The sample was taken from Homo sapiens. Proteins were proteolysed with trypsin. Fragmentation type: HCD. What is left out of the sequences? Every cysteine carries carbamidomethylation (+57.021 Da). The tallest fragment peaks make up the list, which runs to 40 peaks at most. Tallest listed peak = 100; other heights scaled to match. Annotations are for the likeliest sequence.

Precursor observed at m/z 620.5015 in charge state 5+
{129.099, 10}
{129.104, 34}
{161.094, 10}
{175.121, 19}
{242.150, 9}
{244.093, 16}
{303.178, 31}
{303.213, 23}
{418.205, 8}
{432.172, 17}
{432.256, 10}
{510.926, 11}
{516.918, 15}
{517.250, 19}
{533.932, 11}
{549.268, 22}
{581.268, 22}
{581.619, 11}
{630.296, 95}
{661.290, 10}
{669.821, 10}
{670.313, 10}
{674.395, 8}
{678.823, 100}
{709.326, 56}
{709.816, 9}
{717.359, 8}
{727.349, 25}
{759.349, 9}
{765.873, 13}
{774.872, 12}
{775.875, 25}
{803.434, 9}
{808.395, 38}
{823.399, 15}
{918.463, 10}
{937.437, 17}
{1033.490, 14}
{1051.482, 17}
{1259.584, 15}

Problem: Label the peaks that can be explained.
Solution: y1+ = 175.12, y2+ = 303.21, y3+ = 432.26, y5+ = 674.40, y6+ = 803.43, y7+ = 918.46, y8+ = 1033.49, y8++ = 517.25, y10+ = 1259.58, y10++ = 630.30, y11++ = 678.82, y12++ = 727.35, y13++ = 775.88, b11++ = 717.36, b12++ = 774.87, b12+++ = 516.92, b13++ = 823.40, b13+++ = 549.27, b14+++ = 581.62, y11-H2O++ = 669.82, y11-NH3++ = 670.31, b12-H2O++ = 765.87, int IQ = 242.15, int EN = 244.09

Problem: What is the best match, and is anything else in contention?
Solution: KVIQWCTHHKDDPPPPEDDENKEKR
Probability: 0.99
Alternative assignments: nothing close

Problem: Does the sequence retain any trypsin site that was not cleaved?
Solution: 4 skipped, after K1, K10, K22 and K24.

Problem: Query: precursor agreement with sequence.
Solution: The expected m/z is 620.5008, making the error +1.1 ppm.